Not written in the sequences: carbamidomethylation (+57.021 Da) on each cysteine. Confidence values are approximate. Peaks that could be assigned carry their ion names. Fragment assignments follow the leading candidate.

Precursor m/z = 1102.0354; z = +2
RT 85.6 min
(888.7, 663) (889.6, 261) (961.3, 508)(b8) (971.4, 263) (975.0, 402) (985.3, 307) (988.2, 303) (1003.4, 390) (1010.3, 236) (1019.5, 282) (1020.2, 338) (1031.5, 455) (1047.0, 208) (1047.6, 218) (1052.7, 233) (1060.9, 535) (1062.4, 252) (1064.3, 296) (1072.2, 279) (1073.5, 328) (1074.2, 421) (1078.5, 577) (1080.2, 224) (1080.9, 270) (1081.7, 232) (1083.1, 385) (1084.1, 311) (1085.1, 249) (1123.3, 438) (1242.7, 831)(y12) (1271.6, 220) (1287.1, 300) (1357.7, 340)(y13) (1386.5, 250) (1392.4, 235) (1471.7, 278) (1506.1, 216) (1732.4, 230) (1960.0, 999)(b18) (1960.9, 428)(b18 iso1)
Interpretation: VCCLSILDPGDSDIITTVPQ
How sure: toss-up
Runners-up: none in contention

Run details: The proteins underwent trypsin digestion. Fragmentation technique: CID. Fragment m/z values are accurate only to about 0.5.